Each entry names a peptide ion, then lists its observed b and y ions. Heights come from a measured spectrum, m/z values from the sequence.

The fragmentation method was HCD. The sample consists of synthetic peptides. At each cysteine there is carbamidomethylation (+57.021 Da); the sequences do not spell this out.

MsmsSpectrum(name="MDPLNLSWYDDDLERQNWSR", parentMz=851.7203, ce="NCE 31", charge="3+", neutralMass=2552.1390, data={175.12: (47, "y1"), 247.07: (118, "b2"), 344.13: (96, "b3"), 423.72: (26, "y6(2+)"), 448.23: (21, "y3"), 457.21: (27, "b4"), 544.78: (136, "y8(2+)"), 571.25: (49, "b5"), 602.30: (146, "y9(2+)"), 659.81: (179, "y10(2+)"), 684.34: (84, "b6"), 690.33: (19, "y5"), 717.32: (108, "y11(2+)"), 798.86: (238, "y12(2+)"), 891.90: (399, "y13(2+)"), 935.41: (999, "y14(2+)"), 991.95: (384, "y15(2+)"), 1048.97: (697, "y16(2+)"), 1105.52: (202, "y17(2+)"), 1154.04: (347, "y18(2+)"), 1203.59: (26, "y9")})

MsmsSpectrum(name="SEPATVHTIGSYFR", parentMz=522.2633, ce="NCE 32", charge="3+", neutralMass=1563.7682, data={175.12: (83, "y1"), 217.08: (474, "b2"), 322.19: (37, "y2"), 485.25: (31, "y3"), 490.75: (312, "y8(2+)"), 540.29: (68, "y9(2+)"), 572.28: (83, "y4"), 590.81: (180, "y10(2+)"), 626.33: (364, "y11(2+)"), 629.30: (815, "y5"), 674.85: (999, "y12(2+)"), 742.39: (417, "y6"), 843.44: (640, "y7"), 980.49: (581, "y8"), 1079.56: (98, "y9"), 1180.61: (55, "y10"), 1251.65: (20, "y11")})

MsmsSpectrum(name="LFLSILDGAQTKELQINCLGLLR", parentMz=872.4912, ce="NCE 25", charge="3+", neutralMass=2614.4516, data={175.12: (95, "y1"), 261.16: (861, "b2"), 288.20: (53, "y2"), 374.24: (225, "b3"), 401.29: (44, "y3"), 423.24: (23, "y7(2+)"), 458.31: (181, "y4"), 461.28: (233, "b4"), 479.78: (35, "y8(2+)"), 543.81: (24, "y9(2+)"), 571.39: (61, "y5"), 574.36: (160, "b5"), 687.44: (36, "b6"), 708.89: (128, "b13(2+)"), 728.92: (32, "y12(2+)"), 731.42: (107, "y6"), 765.43: (66, "b14(2+)"), 779.44: (104, "y13(2+)"), 802.47: (57, "b7"), 829.46: (148, "b15(2+)"), 843.47: (100, "y14(2+)"), 845.47: (411, "y7"), 878.99: (68, "y15(2+)"), 886.00: (51, "b16(2+)"), 907.50: (480, "y16(2+)"), 930.53: (26, "b9"), 943.03: (20, "b17(2+)"), 958.55: (256, "y8"), 965.01: (715, "y17(2+)"), 1021.56: (999, "y18(2+)"), 1023.04: (151, "b18(2+)"), 1078.10: (320, "y19(2+)"), 1079.58: (34, "b19(2+)"), 1086.61: (209, "y9"), 1121.61: (598, "y20(2+)"), 1159.64: (38, "b11"), 1178.16: (431, "y21(2+)"), 1199.69: (55, "y10"), 1328.74: (53, "y11"), 1416.77: (61, "b13")})

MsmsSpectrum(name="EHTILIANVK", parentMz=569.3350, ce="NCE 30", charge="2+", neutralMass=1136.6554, data={147.11: (270, "y1"), 246.18: (95, "y2"), 267.11: (999, "b2"), 360.22: (143, "y3"), 368.16: (210, "b3"), 431.26: (326, "y4"), 481.24: (60, "b4"), 504.81: (182, "y9(2+)"), 544.35: (300, "y5"), 594.32: (85, "b5"), 657.43: (550, "y6"), 707.41: (84, "b6"), 770.51: (424, "y7"), 778.45: (62, "b7"), 871.56: (844, "y8"), 892.49: (57, "b8"), 991.56: (18, "b9")})

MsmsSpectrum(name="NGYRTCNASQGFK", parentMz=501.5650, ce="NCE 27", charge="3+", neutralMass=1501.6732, data={147.11: (238, "y1"), 172.07: (59, "b2"), 283.65: (36, "y5(2+)"), 294.18: (48, "y2"), 319.17: (41, "y6(2+)"), 335.14: (41, "b3"), 351.20: (172, "y3"), 456.21: (42, "y8(2+)"), 479.26: (241, "y4"), 566.29: (761, "y5"), 584.78: (269, "y10(2+)"), 637.33: (316, "y6"), 666.31: (463, "y11(2+)"), 694.82: (999, "y12(2+)"), 751.37: (207, "y7")})

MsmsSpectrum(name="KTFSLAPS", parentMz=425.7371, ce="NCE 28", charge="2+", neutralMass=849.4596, data={106.05: (24, "y1"), 203.10: (999, "y2"), 464.25: (29, "b4"), 577.33: (79, "b5"), 648.37: (164, "b6")})

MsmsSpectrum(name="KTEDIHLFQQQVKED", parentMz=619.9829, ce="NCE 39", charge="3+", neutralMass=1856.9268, data={134.04: (476, "y1"), 230.15: (76, "b2"), 263.09: (66, "y2"), 359.19: (80, "b3"), 362.68: (687, "b6(2+)"), 391.18: (999, "y3"), 419.23: (228, "b7(2+)"), 474.22: (376, "b4"), 490.25: (196, "y4"), 492.76: (177, "b8(2+)"), 556.79: (314, "b9(2+)"), 587.30: (623, "b5"), 618.31: (78, "y5"), 620.82: (254, "b10(2+)"), 684.85: (63, "b11(2+)"), 724.36: (649, "b6"), 837.45: (204, "b7"), 865.42: (82, "y14(2+)"), 984.51: (281, "b8"), 1021.49: (82, "y8"), 1112.57: (178, "b9"), 1240.63: (101, "b10")})

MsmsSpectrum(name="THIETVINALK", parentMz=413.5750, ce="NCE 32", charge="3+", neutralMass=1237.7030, data={147.11: (311, "y1"), 239.11: (999, "b2"), 260.20: (425, "y2"), 279.68: (47, "y5(2+)"), 291.65: (40, "b5(2+)"), 331.23: (250, "y3"), 352.20: (547, "b3"), 445.28: (785, "y4"), 481.24: (421, "b4"), 558.36: (765, "y5"), 582.29: (395, "b5"), 657.43: (67, "y6"), 681.36: (127, "b6")})

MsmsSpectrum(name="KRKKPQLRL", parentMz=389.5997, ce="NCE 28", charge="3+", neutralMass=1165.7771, data={132.10: (34, "y1"), 271.20: (271, "b4(2+)"), 285.20: (110, "b2"), 288.20: (80, "y2"), 313.70: (999, "y5(2+)"), 319.73: (112, "b5(2+)"), 377.75: (26, "y6(2+)"), 383.76: (51, "b6(2+)"), 401.29: (442, "y3"), 413.30: (199, "b3"), 440.30: (40, "b7(2+)"), 441.80: (78, "y7(2+)"), 519.85: (81, "y8(2+)"), 529.35: (492, "y4"), 541.39: (605, "b4"), 626.40: (767, "y5")})

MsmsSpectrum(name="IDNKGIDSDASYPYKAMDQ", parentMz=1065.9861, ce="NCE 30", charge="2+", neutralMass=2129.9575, data={147.08: (108, "y1"), 229.12: (103, "b2"), 262.10: (198, "y2"), 343.16: (130, "b3"), 393.14: (76, "y3"), 464.18: (91, "y4"), 471.26: (124, "b4"), 528.28: (245, "b5"), 592.28: (357, "y5"), 641.36: (219, "b6"), 755.34: (75, "y6"), 756.39: (260, "b7"), 834.40: (94, "b15(2+)"), 843.42: (67, "b8"), 852.39: (999, "y7"), 869.92: (194, "b16(2+)"), 894.91: (96, "y16(2+)"), 935.44: (92, "b17(2+)"), 951.93: (273, "y17(2+)"), 958.45: (141, "b9"), 992.95: (351, "b18(2+)"), 1009.44: (76, "y18(2+)"), 1015.46: (182, "y8"), 1029.48: (72, "b10"), 1102.49: (111, "y9"), 1116.52: (56, "b11"), 1173.52: (120, "y10"), 1279.58: (277, "b12"), 1288.55: (61, "y11"), 1375.58: (172, "y12"), 1490.61: (168, "y13"), 1539.70: (50, "b14"), 1603.69: (50, "y14"), 1660.72: (153, "y15"), 1667.79: (27, "b15")})

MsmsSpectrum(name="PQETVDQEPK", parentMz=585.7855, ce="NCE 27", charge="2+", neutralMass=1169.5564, data={147.11: (84, "y1"), 226.12: (855, "b2"), 244.17: (677, "y2"), 355.16: (391, "b3"), 456.21: (122, "b4"), 501.27: (275, "y4"), 537.26: (234, "y9(2+)"), 616.29: (235, "y5"), 670.30: (238, "b6"), 715.36: (223, "y6"), 816.41: (364, "y7"), 927.41: (262, "b8"), 945.45: (999, "y8"), 1073.51: (334, "y9")})

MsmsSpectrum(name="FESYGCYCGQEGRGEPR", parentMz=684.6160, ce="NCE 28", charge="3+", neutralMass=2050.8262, data={175.12: (25, "y1"), 272.17: (189, "y2"), 277.12: (325, "b2"), 336.18: (12, "y6(2+)"), 364.15: (110, "b3"), 400.70: (12, "y7(2+)"), 458.24: (11, "y4"), 493.24: (33, "y9(2+)"), 527.21: (7, "b4"), 573.26: (61, "y10(2+)"), 584.24: (9, "b5"), 654.79: (144, "y11(2+)"), 671.36: (11, "y6"), 734.81: (136, "y12(2+)"), 763.32: (597, "y13(2+)"), 844.85: (259, "y14(2+)"), 888.36: (999, "y15(2+)"), 952.89: (109, "y16(2+)")})

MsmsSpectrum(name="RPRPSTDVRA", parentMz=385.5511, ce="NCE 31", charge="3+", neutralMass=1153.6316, data={205.63: (72, "b3(2+)"), 246.16: (22, "y2"), 254.16: (102, "b2"), 345.22: (778, "y3"), 348.20: (20, "b6(2+)"), 373.20: (23, "y7(2+)"), 405.71: (999, "b7(2+)"), 410.26: (14, "b3"), 451.25: (13, "y8(2+)"), 455.25: (68, "b8(2+)"), 460.25: (93, "y4"), 499.77: (280, "y9(2+)"), 561.30: (91, "y5"), 648.33: (69, "y6"), 745.38: (135, "y7")})

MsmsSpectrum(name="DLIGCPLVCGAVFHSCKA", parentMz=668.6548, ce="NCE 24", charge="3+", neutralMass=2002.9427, data={218.15: (16, "y2"), 229.12: (467, "b2"), 342.20: (170, "b3"), 399.22: (57, "b4"), 465.21: (21, "y4"), 559.25: (54, "b5"), 602.27: (18, "y5"), 618.29: (25, "y11(2+)"), 674.83: (24, "y12(2+)"), 723.36: (796, "y13(2+)"), 749.34: (19, "y6"), 803.37: (184, "y14(2+)"), 831.88: (999, "y15(2+)"), 888.42: (328, "y16(2+)"), 976.47: (30, "y9"), 1136.50: (35, "y10")})